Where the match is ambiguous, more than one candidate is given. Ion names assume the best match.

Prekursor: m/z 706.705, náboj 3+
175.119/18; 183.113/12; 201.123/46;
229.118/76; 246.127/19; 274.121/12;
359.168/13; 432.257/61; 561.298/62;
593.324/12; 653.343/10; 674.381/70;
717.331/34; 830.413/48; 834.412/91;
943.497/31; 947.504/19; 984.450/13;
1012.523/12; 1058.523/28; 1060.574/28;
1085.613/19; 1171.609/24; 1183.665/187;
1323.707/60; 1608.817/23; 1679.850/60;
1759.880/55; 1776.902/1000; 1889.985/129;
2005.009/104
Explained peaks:
175.12  y1 +R
432.26  y4 +GLS
561.30  y5 +E
674.38  y6 +L
834.41  y7 +C[Carbamidomethyl]
947.50  y8 +L
1060.57  y9 +L
1608.82  y13
1679.85  y14 +A
1776.90  y15 +P
1889.99  y16 +I
2005.01  y17 +D
229.12  b2 +ID
943.50  b8
1058.52  b9 +D
1171.61  b10 +L
1759.88  y15-NH3
201.12  a2
246.13  internal-LC[Carbamidomethyl]-CO
274.12  internal-LC[Carbamidomethyl]
717.33  internal-PANRYD
First choice: IDIPANRYDLLC[Carbamidomethyl]LEGLSR - confident
Modified residues: carbamidomethylation on C12
Molecular formula: C92H152N26O29S
Theoretical neutral mass: 2117.0939 Da
Share of listed intensity explained: 84%
Bond coverage: 13 of 17
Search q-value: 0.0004
Source protein: Phenylalanine--tRNA ligase beta subunit (NEMVEDRAFT_v1g188942, A7SEN4)
Species: Nematostella vectensis
Neutral mass: 2117.093 Da
Stretches of unproven order: N6-Y8, G15-S17

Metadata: Source organism: Nematostella vectensis. The peptides result from digestion with trypsin. MS used: Q Exactive. Fragments with a clear isotope pattern were recalculated as singly charged ions.